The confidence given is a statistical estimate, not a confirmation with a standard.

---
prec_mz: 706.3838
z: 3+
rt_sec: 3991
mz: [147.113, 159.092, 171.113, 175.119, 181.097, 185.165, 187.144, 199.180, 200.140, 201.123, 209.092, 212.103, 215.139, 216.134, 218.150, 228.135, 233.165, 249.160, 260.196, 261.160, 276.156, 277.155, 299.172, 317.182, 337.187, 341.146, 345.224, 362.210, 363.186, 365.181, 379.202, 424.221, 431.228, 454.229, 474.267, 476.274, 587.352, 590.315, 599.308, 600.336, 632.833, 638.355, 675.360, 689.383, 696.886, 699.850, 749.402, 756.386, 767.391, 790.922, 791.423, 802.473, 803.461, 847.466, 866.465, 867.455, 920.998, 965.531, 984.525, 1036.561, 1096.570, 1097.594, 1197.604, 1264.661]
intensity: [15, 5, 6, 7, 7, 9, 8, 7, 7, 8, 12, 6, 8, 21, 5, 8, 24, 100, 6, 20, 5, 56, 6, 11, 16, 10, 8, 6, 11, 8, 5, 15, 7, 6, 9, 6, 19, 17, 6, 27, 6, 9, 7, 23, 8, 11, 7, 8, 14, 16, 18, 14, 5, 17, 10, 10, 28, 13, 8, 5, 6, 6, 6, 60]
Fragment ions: 249.160 a(2)+, 1264.661 y(11)+, 277.155 b(2)+, 920.998 y(16)++, 233.165 int(LF-CO), 689.383 y(6)+, 216.134 int(SK), 261.160 int(LF), 791.423 y(14)++ 13C, 590.315 y(5)+, 847.466 y(15)++, 790.922 y(14)++, 147.113 y(1)+, 424.221 b(3)+, 802.473 y(7)+, 965.531 y(8)+, 363.186 y(3)+, 317.182 int(TSK), 638.355 b(5)+, 474.267 y(8)-H2O++, 696.886 y(12)++, 228.135 int(NL), 215.139 int(LT), 187.144 int(LT-CO), 201.123 int(LS), 200.140 int(NL-CO), 476.274 y(4)+, 632.833 y(11)++, 1096.570 y(9)+, 362.210 int(FLT), 299.172 int(TSK-H2O), 276.156 y(2)+
Hits:
1) YLFLTSKPAMYLVNLSEK | 99%
Elemental formula: C100H157N21O27S; Calculated monoisotopic mass: 2116.1278 Da; Share of listed intensity explained: 67%; Bonds covered: 15 of 17; From protein: Obg-like ATPase 1 (PSYICH_LOCUS1625, A0A9P0G7E7); Neutral mass: 2116.130 Da; Order taken from the database: Y1-L2, P8-A9

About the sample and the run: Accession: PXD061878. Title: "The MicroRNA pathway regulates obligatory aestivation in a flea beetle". The sample under study is from Psylliodes chrysocephalus. Recorded for this sample: material: whole body, adult females (pool of 4). The digest was prepared with trypsin. Instrument and fragmentation method: Q Exactive, HCD.